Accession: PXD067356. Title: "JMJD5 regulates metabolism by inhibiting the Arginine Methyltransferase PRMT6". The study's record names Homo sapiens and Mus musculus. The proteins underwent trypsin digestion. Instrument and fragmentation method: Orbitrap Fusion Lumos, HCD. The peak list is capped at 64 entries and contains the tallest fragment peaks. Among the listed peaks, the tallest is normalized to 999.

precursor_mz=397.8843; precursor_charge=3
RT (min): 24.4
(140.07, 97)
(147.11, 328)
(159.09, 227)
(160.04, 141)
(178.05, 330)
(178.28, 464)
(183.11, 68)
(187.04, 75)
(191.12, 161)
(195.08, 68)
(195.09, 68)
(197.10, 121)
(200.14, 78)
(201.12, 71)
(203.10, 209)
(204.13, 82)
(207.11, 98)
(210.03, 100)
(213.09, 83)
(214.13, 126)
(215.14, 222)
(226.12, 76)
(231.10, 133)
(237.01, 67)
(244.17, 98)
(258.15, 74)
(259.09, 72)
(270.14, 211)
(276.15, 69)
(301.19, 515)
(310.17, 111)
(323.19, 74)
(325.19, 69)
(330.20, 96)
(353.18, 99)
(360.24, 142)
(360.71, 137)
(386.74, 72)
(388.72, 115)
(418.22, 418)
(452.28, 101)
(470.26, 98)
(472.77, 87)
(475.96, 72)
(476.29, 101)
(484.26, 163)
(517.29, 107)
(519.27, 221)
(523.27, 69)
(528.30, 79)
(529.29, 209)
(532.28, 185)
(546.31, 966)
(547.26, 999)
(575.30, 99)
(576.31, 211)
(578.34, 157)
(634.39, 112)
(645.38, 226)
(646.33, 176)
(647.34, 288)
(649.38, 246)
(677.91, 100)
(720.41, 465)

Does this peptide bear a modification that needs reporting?
Negative.

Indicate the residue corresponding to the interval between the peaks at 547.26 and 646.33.
For a gap of 99.07, the match is valine (V), with residue mass 99.07.

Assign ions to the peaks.
y1 147.11
y2 204.13
y3 360.24
y4 546.31
y5 645.38
y5^2 323.19
b2 214.13
b4 418.22
b5 547.26
b6 646.33
b9^2 523.27
y4-18 528.30
y4-17 529.29
b2-17 197.10
a5 519.27
immonium W 159.09

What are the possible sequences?
#1 GRFGEVWRGK	0.99

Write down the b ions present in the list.
b2, b4, b5, b6 and b9.

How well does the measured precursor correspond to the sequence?
Calculated m/z: 397.8842; error: +0.2 ppm.

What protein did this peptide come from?
TGF-beta receptor type-1 (TGFBR1, P36897, Homo sapiens), residues 214 to 223 (not unique: other genes encoding it, 1).

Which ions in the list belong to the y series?
y1, y2, y3, y4 and y5.